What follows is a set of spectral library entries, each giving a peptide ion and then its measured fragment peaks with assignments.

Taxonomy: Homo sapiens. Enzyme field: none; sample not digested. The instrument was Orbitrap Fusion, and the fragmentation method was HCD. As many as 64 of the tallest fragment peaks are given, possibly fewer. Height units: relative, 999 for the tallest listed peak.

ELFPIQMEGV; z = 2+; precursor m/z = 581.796
84.044	163	immonium E-H2O
86.096	364	immonium L/I
101.071	178	immonium Q
102.055	195	a1
104.052	243	immonium M
108.044	93	?
118.086	533	y1
120.080	850	immonium F
129.102	448	?
132.102	78	?
136.075	252	?
157.097	81	y2-H2O
157.133	80	?
167.081	89	?
173.485	230	?
175.107	999	y2
183.149	559	internal PI-CO
197.128	121	?
211.144	326	internal PI
215.139	652	a2
225.123	99	b2-H2O
228.171	83	?
233.095	108	internal ME-CO
240.135	78	?
242.150	70	internal IQ
243.134	494	b2
243.148	88	?
245.128	100	internal FP
249.160	116	?
261.090	246	internal ME
286.140	163	y3-H2O
304.150	142	y3
339.202	914	internal PIQ
372.192	171	b3-H2O
386.208	82	?
389.149	108	internal QME
390.202	365	b3
417.180	91	y4-H2O
435.191	510	y4
470.243	151	internal PIQM
486.272	78	internal FPIQ
487.257	103	b4
505.104	71	?
523.116	154	?
523.254	107	?
545.241	141	y5-H2O
563.249	507	y5
571.290	75	?
572.788	76	prec-H2O++
599.286	241	internal PIQME
600.340	401	b5
620.535	72	?
656.307	119	internal PIQMEG
710.388	74	b6-H2O
728.398	632	b6
746.350	71	?
755.380	73	y7-H2O
773.386	918	y7
841.421	116	b7-H2O
859.437	309	b7
887.411	212	?
920.458	95	y8
988.481	780	b8
1045.503	314	b9
ID confidence: 99%

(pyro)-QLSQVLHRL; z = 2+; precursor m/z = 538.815
84.045	230	a1
86.094	109	?
86.097	999	immonium L/I
101.072	249	immonium Q
102.056	100	?
105.067	87	?
110.072	116	immonium H
118.087	339	?
120.076	72	?
120.082	778	?
129.103	81	?
132.103	307	y1
136.077	110	?
143.119	205	?
157.135	92	?
171.115	107	?
173.130	159	?
173.480	84	?
185.167	173	?
187.146	113	?
197.131	169	a2
198.089	77	?
199.183	96	?
201.089	71	?
201.125	66	?
203.141	77	?
213.162	204	?
216.100	152	?
225.126	74	b2
227.105	91	?
229.121	79	?
233.167	74	?
242.153	110	?
251.153	67	?
265.158	222	?
284.200	101	?
288.206	184	y2
312.159	70	b3
312.181	75	?
355.238	154	?
396.712	135	?
408.242	68	y3-NH3
422.209	78	b4-H2O
425.267	415	y3
432.231	86	?
440.219	118	b4
442.236	69	?
457.198	71	?
463.731	74	?
472.677	68	?
473.181	102	?
482.278	87	?
522.230	94	?
530.307	69	prec-NH3++
555.320	95	?
564.322	77	?
637.422	288	y5
702.404	69	?
721.349	153	?
792.416	312	?
811.429	244	?
863.454	189	?
944.468	123	?
958.498	196	?
ID confidence: 99%

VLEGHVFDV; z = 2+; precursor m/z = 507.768
84.044	52	immonium E-H2O
84.081	105	?
86.096	999	immonium L/I
102.055	69	immonium E
110.071	160	immonium H
118.086	102	y1
120.081	57	immonium F
129.102	205	?
132.102	160	?
146.601	61	?
146.610	130	?
146.619	97	?
146.627	63	?
157.134	287	?
159.113	42	?
166.086	96	?
173.129	71	?
185.129	112	?
185.165	314	a2
187.108	41	?
195.088	49	internal GH
199.181	96	?
201.087	53	?
201.124	42	?
213.160	175	b2
215.139	42	internal LE-CO
219.134	44	?
227.176	56	?
233.113	79	y2
243.134	72	internal LE
259.093	62	?
306.120	49	internal EGH-H2O
324.131	139	internal EGH
347.193	80	?
423.199	68	internal EGHV
442.754	83	?
449.228	76	b8++
460.277	47	?
463.764	45	?
499.288	51	?
536.283	73	b5
541.335	56	?
640.403	80	?
669.383	56	?
673.329	44	y6
682.424	42	?
685.294	56	?
698.455	71	?
769.491	152	?
771.418	71	?
782.419	67	b7
784.363	63	y7-H2O
787.474	90	?
797.477	46	?
801.446	51	?
802.372	238	y7
803.443	45	?
812.462	43	?
814.477	42	?
831.445	175	?
883.491	100	?
897.445	110	b8
915.456	63	y8
926.517	51	?
ID confidence: 99%